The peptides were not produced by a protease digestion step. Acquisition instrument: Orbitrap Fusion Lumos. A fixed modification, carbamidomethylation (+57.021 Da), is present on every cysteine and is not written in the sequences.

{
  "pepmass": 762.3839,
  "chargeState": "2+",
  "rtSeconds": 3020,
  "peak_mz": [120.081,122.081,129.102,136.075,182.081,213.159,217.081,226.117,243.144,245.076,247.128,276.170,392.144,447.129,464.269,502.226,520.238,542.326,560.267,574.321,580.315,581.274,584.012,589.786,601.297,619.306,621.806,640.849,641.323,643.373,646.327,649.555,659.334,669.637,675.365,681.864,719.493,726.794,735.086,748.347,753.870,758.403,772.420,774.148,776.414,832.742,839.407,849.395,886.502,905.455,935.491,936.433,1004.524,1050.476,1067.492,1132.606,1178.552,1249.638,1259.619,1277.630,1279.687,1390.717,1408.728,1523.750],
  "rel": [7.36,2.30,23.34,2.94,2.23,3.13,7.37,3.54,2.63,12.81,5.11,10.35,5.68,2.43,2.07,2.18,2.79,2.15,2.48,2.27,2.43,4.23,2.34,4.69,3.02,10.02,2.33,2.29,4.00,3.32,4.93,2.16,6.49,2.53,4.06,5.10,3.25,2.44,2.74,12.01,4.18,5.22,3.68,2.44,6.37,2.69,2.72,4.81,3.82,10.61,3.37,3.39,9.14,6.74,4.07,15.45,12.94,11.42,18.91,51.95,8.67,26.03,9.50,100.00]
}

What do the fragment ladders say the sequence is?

Charge 2+ and m/z 762.3839 put the neutral mass of the precursor at 1522.753 Da.

y ions read from the C-terminal end; the starting point is water plus a proton (19.018):
y2 247.128: +228.110 = possibly D + L/I, or E + V, or M + P
y? 675.365: +428.237 = an unresolved gap
y? 776.414: +101.049 = T
y? 905.455: +129.041 = E
y? 1004.524: +99.069 = V
y? 1132.606: +128.082 = K
y? 1279.687: +147.081 = F
y? 1408.728: +129.041 = E
Subtracting the last y ion from MH+: 115.03 = D

b-ion series, N-terminus onward, starting at 1.007 (a proton):
b2 245.076: +244.069 = possibly D + E, or M(+15.99) + P
b3 392.144: +147.068 = F
b4 520.238: +128.094 = K
b5 619.306: +99.068 = V
b6 748.347: +129.041 = E
b7 849.395: +101.048 = T
b8 936.433: +87.038 = S
b9 1050.476: +114.043 = N
b11 1277.630: +227.154 = possibly A + R, or K + V
b12 1390.717: +113.087 = L/I
Last b -> MH+ - H2O (whole peptide): 115.03 = D

Partial sequence: DEFKVETSN(227.154 Da)LD. Each L may be isoleucine.

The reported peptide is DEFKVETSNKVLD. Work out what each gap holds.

KV accounts for the 227.154 gap (calc. 227.163).
Its calculated mass is 1522.752 Da, and the precursor gives 1522.753.

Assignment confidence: almost certain, 99%
Interpreted peaks: 120.081 immonium F, 213.159 VL internal, 217.081 a2, 243.144 NK internal, 245.076 b2, 247.128 y2, 276.170 FK internal, 392.144 b3, 502.226 b4-H2O, 520.238 b4, 581.274 b10-NH3++, 589.786 b10++, 601.297 b5-H2O, 619.306 b5, 675.365 y6, 748.347 b6, 753.870 precursor-NH3++, 758.403 y7-H2O, 776.414 y7, 849.395 b7, 905.455 y8, 936.433 b8, 1004.524 y9, 1050.476 b9, 1132.606 y10, 1249.638 a11, 1259.619 b11-H2O, 1277.630 b11, 1279.687 y11, 1390.717 b12, 1408.728 y12, 1523.750 precursor